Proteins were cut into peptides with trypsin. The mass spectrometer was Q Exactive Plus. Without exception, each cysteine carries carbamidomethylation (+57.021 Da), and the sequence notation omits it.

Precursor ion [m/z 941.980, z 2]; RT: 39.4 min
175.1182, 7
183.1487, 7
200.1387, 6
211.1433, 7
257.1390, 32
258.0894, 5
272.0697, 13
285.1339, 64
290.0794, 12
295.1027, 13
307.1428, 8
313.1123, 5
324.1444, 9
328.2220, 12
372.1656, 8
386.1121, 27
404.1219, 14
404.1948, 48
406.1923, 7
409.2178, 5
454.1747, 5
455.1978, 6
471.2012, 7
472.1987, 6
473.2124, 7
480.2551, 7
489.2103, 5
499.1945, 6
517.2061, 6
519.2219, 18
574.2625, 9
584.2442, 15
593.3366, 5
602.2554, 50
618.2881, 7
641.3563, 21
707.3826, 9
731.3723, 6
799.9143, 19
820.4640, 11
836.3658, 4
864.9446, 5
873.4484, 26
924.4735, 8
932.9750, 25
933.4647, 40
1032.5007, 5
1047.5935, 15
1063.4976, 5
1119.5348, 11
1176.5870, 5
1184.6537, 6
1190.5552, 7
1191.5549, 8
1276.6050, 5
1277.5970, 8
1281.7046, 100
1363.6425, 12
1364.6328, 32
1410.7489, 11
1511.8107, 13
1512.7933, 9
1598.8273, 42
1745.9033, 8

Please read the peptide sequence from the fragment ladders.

Taking the precursor at m/z 941.980 with its charge of 2+, we get a neutral mass of 1881.945 Da.

The y ions, taken from the C-terminus, build up from water plus a proton (19.018):
y1 175.1182: +156.1004 = R
y3 409.2178: +234.0996 = a gap that could be A + Y, or F + S, or H + P
y4 480.2551: +71.0373 = A
y5 593.3366: +113.0815 = L/I
y6 707.3826: +114.0460 = N
y7 820.4640: +113.0814 = L/I
y9 1047.5935: +227.1295 = a gap that could be A + R, or L/I + N, or Q + V
y10 1184.6537: +137.0602 = H
y11 1281.7046: +97.0509 = P
y12 1410.7489: +129.0443 = E
y14 1598.8273: +188.0784 = a gap that could be G + M, or S + T
y15 1745.9033: +147.0760 = F
How far from the last y ion to MH+? 137.05 = H

The b ions, taken from the N-terminus, build up from a proton (1.007):
b2 285.1339: +284.1266 = a gap that could be F + H
b3 372.1656: +87.0317 = S
b4 473.2124: +101.0468 = T
b5 602.2554: +129.0430 = E
b7 836.3658: +234.1104 = a gap that could be A + Y, or F + S, or H + P
b9 1063.4976: +227.1318 = a gap that could be A + R, or L/I + N, or Q + V
b10 1176.5870: +113.0894 = L/I

These steps get as far as HFSTEPH{227.1318}LNLA{234.0996}R, leaving the gaps open. Any L could be I.

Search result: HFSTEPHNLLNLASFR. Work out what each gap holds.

227.1318 Da is NL, whose residues add up to 227.127.
234.0996 Da is SF, whose residues add up to 234.100.
The whole peptide comes to 1881.949 Da, against 1881.945 measured.

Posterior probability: 99%
Ions assigned:
175.1182	y1+
257.1390	a2+
285.1339	b2+
372.1656	b3+
409.2178	y3+
455.1978	b4-H2O+
473.2124	b4+
480.2551	y4+
574.2625	a5+
584.2442	b5-H2O+
593.3366	y5+
602.2554	b5+
641.3563	y11++
707.3826	y6+
799.9143	y14++
820.4640	y7+
836.3658	b7+
864.9446	y15-NH3++
873.4484	y15++
932.9750	precursor-H2O++
933.4647	precursor-NH3++
1047.5935	y9+
1063.4976	b9+
1176.5870	b10+
1184.6537	y10+
1281.7046	y11+
1410.7489	y12+
1598.8273	y14+
1745.9033	y15+
Another precursor seems to contribute: ECNISSASNWLVDPCK (2+, m/z 940.42): b2+ 290.0794, y2+ 307.1428, b3+ 404.1219, y3+ 404.1948, b4+ 517.2061, y4+ 519.2219, y5+ 618.2881, y6+ 731.3723